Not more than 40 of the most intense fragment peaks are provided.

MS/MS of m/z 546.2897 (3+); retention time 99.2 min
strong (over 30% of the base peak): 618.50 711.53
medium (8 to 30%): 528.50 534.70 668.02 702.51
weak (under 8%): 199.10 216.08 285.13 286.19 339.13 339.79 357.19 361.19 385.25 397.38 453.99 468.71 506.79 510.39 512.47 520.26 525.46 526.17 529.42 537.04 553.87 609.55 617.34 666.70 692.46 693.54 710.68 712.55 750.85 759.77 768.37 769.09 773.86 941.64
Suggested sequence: TNSVESLLDDKFIR, probability 0.99
Calculated mass: 1635.8468 Da | Mass error: +0.3 ppm | Share of listed intensity explained: 72% | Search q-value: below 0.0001 | Taxon: Staphylococcus aureus | Precursor neutral mass: 1635.847 Da | Order not fixed by the main ion series: L7-D9, D10-R14
Peak labels: {"y5++": 339.79, "y8++": 510.39, "y9++": 553.87, "y10++": 618.50, "y11++": 668.02, "y12++": 711.53, "y13++": 768.37, "b2": 216.08, "y12-H2O++": 702.51, "b3-NH3": 286.19, "b4-NH3": 385.25, "b7-H2O++": 357.19, "b10-H2O++": 528.50}

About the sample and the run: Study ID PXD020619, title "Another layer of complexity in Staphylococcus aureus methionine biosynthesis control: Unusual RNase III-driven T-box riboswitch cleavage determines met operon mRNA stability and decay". Organism: Staphylococcus aureus subsp. aureus str. Newman. The protease here was trypsin. Fragmented by CID. Fragment masses are of low resolution, good to about 0.5 m/z.